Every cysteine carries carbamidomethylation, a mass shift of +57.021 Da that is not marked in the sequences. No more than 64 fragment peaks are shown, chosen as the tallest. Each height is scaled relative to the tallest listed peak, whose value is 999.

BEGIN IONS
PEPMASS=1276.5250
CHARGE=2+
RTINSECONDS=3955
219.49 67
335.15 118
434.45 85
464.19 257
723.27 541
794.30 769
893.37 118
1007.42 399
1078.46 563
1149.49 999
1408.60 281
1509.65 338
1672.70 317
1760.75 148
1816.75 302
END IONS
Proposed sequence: SLDSSDMGSYTCVAANVAGSDECR, probability 0.99
Elemental formula: C99H158N30O43S3
Explained intensity: 94%
Bonds covered: 12 of 23
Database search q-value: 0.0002
Neutral mass: 2551.035 Da
Residues whose order the peaks leave open: S1-M7, G8-S9, C12-V13, G19-D21, C23-R24
What each peak is:
- y2, 335.15
- y3, 464.19
- y6, 723.27
- y7, 794.30
- y8, 893.37
- y9, 1007.42
- y10, 1078.46
- y11, 1149.49
- y13, 1408.60
- y14, 1509.65
- y15, 1672.70
- y17, 1816.75

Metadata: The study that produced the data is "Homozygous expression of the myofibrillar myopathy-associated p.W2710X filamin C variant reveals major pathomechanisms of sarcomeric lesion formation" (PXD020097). The analysed material came from Mus musculus. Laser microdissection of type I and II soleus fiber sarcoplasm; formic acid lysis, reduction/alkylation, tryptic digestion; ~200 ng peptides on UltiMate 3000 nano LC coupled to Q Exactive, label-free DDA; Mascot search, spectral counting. The sample: material: soleus muscle fiber sarcoplasm, laser-microdissected; extract: tryptic digest. The digesting enzyme was trypsin. Data acquired on Q Exactive.